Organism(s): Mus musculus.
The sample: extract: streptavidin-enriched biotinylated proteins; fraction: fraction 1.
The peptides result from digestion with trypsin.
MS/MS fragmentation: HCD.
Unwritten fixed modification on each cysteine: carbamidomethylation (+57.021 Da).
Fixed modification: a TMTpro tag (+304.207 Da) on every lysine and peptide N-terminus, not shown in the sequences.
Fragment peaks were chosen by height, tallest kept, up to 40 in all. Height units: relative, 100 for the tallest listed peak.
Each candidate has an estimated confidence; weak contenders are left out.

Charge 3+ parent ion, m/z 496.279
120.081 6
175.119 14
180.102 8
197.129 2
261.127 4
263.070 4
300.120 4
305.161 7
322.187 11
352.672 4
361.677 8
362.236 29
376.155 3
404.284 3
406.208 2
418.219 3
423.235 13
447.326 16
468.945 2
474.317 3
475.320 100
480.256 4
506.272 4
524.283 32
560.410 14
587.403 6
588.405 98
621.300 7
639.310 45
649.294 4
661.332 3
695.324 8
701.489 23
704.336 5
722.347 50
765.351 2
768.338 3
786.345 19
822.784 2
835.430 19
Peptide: GLLLM(+15.99)DTTFR
Estimated probability: 0.99
Mods: oxidation on M5
Calculated mass: 1485.8186 Da
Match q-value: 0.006
Precursor neutral mass: 1485.815 Da
Peptide ends: one end was not made by the enzyme
Ions assigned:
b2+	475.320
b3+	588.405
y6-CH4SO+	722.347
y5+	639.310
y4+	524.283
b1+	362.236
b4+	701.489
y6+	786.345
y7-CH4SO+	835.430
a2+	447.326
y1+	175.119
a3+	560.410
y3+	423.235
y2+	322.187
y5-H2O+	621.300
y2-NH3+	305.161
imm(F)	120.081
int(LM(+15.99))	261.127
y4-H2O+	506.272
int(M(+15.99)D)	263.070
y6-H2O+	768.338
int(LM(+15.99)D)	376.155
y3-NH3+	406.208